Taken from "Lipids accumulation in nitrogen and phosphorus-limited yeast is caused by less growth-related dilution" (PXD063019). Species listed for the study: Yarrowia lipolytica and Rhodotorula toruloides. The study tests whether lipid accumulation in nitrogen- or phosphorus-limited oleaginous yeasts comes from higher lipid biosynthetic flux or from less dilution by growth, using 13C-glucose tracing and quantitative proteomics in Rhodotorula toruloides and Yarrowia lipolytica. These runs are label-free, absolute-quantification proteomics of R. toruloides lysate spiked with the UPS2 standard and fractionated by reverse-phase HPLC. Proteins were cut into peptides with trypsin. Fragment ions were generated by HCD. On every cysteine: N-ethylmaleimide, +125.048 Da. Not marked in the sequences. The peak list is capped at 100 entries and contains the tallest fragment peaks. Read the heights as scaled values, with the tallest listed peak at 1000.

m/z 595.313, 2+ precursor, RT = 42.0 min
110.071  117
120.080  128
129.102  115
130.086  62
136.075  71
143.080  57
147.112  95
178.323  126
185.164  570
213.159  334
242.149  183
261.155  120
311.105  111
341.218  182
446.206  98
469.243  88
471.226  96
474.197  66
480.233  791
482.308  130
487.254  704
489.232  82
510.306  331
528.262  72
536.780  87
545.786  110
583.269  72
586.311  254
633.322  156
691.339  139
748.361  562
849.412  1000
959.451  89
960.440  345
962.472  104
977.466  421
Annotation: y1 (147.112) | y3 (261.155) | y5 (487.254) | y7 (691.339) | y8 (748.361) | y9 (849.412) | y10 (977.466) | y10 2+ (489.232) | b2 (213.159) | b3 (341.218) | y1-H2O (129.102) | y1-NH3 (130.086) | y5-H2O (469.243) | y10-H2O (959.451) | y10-NH3 (960.440) | y10-H2O 2+ (480.233) | a2 (185.164) | prec-H2O 2+ (586.311) | internal-LQ (242.149) | imm. F (120.080)
Suggested sequence: VLQTGGFPEGGK
Probability: 99%
Modified residues: none | Theoretical neutral mass: 1188.6139 Da | Explained intensity: 78% | Bond coverage: 7 of 11 | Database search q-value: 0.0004 | Observed mass: 1188.611 Da